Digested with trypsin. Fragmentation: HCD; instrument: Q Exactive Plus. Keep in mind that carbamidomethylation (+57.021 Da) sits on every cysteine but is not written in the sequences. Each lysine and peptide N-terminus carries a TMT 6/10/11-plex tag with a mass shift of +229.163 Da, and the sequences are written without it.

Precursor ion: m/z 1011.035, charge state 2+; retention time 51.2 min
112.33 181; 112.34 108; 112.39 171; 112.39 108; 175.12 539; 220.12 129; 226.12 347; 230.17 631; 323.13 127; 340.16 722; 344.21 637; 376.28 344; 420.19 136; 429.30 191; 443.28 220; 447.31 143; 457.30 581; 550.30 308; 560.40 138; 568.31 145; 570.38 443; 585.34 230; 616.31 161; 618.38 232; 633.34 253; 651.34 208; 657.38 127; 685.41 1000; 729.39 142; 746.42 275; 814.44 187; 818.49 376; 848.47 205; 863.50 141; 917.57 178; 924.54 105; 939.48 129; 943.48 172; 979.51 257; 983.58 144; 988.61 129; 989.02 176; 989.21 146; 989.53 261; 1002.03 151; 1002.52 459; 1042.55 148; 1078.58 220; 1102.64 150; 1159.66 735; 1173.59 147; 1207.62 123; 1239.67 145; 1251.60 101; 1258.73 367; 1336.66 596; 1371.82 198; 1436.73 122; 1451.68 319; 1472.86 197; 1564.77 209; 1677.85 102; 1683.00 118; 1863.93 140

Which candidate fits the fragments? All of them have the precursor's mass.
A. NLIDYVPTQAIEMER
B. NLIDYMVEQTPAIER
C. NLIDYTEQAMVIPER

Answer: B
Compare the matched b and y ions: 11 for A, 19 for B and 13 for C.

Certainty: secure
Fragment assignments:
175.12 → y1 +R
585.34 → y5
814.44 → y7 +QT
943.48 → y8 +E
1042.55 → y9 +V
1173.59 → y10 +M
1336.66 → y11 +Y
1451.68 → y12 +D
1564.77 → y13 +I
1677.85 → y14 +L
344.21 → b1 +N
457.30 → b2 +L
570.38 → b3 +I
685.41 → b4 +D
848.47 → b5 +Y
979.51 → b6 +M
1078.58 → b7 +V
1207.62 → b8 +E
1436.73 → b10 +QT
568.31 → y5-NH3
429.30 → a2
1002.03 → prec-H2O^2
1002.52 → prec-NH3^2
230.17 → whole tag